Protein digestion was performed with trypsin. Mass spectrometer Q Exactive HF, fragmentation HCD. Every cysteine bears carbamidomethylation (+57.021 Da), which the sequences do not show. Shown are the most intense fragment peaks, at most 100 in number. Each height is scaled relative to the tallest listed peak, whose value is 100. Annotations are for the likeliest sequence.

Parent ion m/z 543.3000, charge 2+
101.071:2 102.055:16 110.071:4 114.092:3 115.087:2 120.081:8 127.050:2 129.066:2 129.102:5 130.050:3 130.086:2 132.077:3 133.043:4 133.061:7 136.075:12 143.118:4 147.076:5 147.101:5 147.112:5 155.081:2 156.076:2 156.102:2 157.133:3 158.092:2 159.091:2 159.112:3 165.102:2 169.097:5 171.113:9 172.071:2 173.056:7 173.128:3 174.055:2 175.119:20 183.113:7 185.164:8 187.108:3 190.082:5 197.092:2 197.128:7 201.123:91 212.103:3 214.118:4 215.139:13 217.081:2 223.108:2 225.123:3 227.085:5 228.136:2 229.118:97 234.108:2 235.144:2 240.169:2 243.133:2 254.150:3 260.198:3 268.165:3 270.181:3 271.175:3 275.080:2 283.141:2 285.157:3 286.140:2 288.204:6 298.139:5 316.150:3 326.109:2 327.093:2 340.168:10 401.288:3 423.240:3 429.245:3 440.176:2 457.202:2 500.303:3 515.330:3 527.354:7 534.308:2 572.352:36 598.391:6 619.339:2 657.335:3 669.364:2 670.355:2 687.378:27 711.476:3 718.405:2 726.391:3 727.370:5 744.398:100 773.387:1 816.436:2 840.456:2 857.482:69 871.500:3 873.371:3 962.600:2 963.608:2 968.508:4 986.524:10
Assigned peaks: 102.055 immonium E, 143.118 int(IG-CO), 158.092 y1-NH3, 171.113 int(IG), 172.071 int(GN), 173.056 int(GN[Deamidated]), 175.119 y1, 201.123 a2, 215.139 int(EI-CO), 225.123 int(EI-H2O), 228.136 int(NI), 229.118 b2, 243.133 int(EI), 271.175 y2-NH3, 285.157 int(GNI), 286.140 int(IGN[Deamidated]), 288.204 y2, 401.288 y3, 429.245 y8(2+), 515.330 y4, 572.352 y5, 670.355 y6-NH3, 687.378 y6, 727.370 y7-NH3, 744.398 y7, 840.456 y8-NH3, 857.482 y8, 968.508 y9-H2O, 986.524 y9
Assignment: VEIGN[Deamidated]GNILR (0.99)
Molecular formula: C46H80N14O16
Cleavages seen: 9 of 9
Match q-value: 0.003